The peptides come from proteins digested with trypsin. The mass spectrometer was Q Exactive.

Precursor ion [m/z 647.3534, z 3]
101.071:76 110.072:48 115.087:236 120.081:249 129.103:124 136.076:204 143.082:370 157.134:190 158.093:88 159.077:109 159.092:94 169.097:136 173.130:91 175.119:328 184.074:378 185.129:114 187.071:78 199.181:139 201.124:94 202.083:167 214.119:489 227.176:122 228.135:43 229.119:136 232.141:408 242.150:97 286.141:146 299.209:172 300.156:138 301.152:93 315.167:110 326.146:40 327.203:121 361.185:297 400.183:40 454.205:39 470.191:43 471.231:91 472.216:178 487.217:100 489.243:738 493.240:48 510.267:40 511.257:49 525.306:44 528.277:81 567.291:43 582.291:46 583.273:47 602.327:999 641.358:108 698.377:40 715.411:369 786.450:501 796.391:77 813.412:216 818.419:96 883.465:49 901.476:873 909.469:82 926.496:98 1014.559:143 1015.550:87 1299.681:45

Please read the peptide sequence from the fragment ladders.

The precursor appears at m/z 647.3534 with charge 3+; its neutral mass is 1939.038 Da.

y fragments, read from the C-terminus, starting with one water and one proton (19.018):
y1 175.119: +156.101 = R
y2 232.141: +57.022 = G
y3 361.185: +129.044 = E
y4 489.243: +128.058 = Q
y5 602.327: +113.084 = L/I
y6 715.411: +113.084 = L/I
y7 786.450: +71.039 = A
y8 901.476: +115.026 = D
y9 1014.559: +113.083 = L/I
y ion 1299.681: +285.122 = an open gap
Step from the final y ion to the whole peptide (MH+): 640.36 = an open gap

b ladder from the N-terminus, baseline proton = 1.007:
b2 143.082: +142.075 = tentatively A + A
b3 214.119: +71.037 = A
b4 327.203: +113.084 = L/I
b6 528.277: +201.074 = tentatively N + S, order unknown
b7 641.358: +113.081 = L/I
b9 813.412: +172.054 = tentatively D + G, order unknown
b10 926.496: +113.084 = L/I

Partial sequence: [gap 142.075]AL[gap 201.074]L[gap 172.054]LLDALLQEGR. L is written for L/I.

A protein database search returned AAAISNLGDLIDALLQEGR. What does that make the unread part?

- AA: calculated 142.074, observed 142.075
- SN: calculated 201.075, observed 201.074
- GD: calculated 172.048, observed 172.054
Peptide mass: 1939.037 Da (calculated).

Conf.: confident, 99%
Assignments:
101.071: immonium Q
115.087: a2
143.082: b2
157.134: int(AI-CO)
158.093: y1-NH3
159.077: int(DA-CO)
173.130: int(IS-CO)
175.119: y1
184.074: int(SN-H2O)
185.129: int(AI)
187.071: int(DA)
199.181: int(LI-CO)
201.124: int(IS)
202.083: int(SN)
214.119: b3
227.176: int(LI)
228.135: int(NL)
229.119: int(DL)
232.141: y2
242.150: int(LQ)
286.141: int(LGD)
299.209: a4
300.156: int(IDA)
315.167: int(ISN)
327.203: b4
361.185: y3
400.183: int(NLGD)
471.231: y4-H2O
472.216: y4-NH3
489.243: y4
510.267: b6-H2O
511.257: b6-NH3
528.277: b6
602.327: y5
641.358: b7
715.411: y6
786.450: y7
796.391: b9-NH3
813.412: b9
883.465: y8-H2O
901.476: y8
909.469: b10-NH3
926.496: b10
1014.559: y9
1299.681: y12